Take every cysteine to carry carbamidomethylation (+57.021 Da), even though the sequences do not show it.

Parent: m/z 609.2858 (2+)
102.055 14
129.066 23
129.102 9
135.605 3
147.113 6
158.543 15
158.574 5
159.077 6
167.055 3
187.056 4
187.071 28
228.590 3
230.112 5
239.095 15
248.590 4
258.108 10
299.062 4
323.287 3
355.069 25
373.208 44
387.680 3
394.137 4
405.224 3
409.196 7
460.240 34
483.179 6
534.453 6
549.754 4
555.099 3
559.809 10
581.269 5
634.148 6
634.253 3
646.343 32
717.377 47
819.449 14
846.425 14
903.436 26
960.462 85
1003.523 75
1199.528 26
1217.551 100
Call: QETGDEPKGEK
Chance of being right: 0.60
Ions assigned: y_1+ 147.113, y_9+ 960.462, b_2+ 258.108, y_1-H2O+ 129.102, a_2+ 230.112, immonium E 102.055

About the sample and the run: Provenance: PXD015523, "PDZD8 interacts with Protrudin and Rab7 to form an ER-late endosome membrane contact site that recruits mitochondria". The sample analysed here came from Homo sapiens. Sample conditions: strain: HCT116; material: cells; treatment: DSP crosslinking; extract: immunoprecipitation, on-bead tryptic digest. Proteins were subjected to digestion with trypsin. Acquisition instrument: Q Exactive Plus. Fragment m/z values are singly charged equivalents where a charge could be assigned, and as recorded otherwise.